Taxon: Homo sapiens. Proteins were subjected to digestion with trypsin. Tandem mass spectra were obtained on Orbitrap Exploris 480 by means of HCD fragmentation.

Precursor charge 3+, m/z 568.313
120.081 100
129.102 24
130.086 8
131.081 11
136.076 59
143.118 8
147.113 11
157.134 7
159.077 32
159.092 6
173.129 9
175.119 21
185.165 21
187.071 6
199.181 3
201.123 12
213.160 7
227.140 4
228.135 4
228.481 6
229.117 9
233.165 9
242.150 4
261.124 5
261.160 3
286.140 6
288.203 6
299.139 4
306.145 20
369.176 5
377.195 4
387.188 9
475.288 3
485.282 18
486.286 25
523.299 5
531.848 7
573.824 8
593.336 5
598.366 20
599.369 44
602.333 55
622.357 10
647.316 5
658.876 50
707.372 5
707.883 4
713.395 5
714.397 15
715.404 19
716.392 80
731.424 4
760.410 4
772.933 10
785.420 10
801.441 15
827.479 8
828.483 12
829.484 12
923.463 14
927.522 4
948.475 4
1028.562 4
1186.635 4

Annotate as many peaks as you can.
175.12 [y1 +R], 377.20 [y3 +MA], 731.42 [y6 +LQL], 523.30 [y9^2 +TGR], 573.82 [y10^2 +T], 602.33 [y11^2 +G], 658.88 [y12^2 +L], 716.39 [y13^2 +D], 772.93 [y14^2 +I], 801.44 [y15^2 +G], 159.08 [b2 +TG], 387.19 [b4 +ID], 714.40 [y6-NH3], 927.52 [y8-NH3], 1028.56 [y9-NH3], 1186.64 [y11-NH3], 593.34 [y11-H2O^2], 707.88 [y13-NH3^2], 369.18 [b4-H2O], 131.08 [a2], 286.14 [int GID]

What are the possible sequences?
TGIDLGTTGRLQLMAR (very high, 99%)

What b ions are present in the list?
b2 and b4.

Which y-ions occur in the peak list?
y1, y3, y6, y9, y10, y11, y12, y13, y14 and y15.

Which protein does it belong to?
RNA-binding protein 39 (RBM39, Q14498), residues 347 to 362.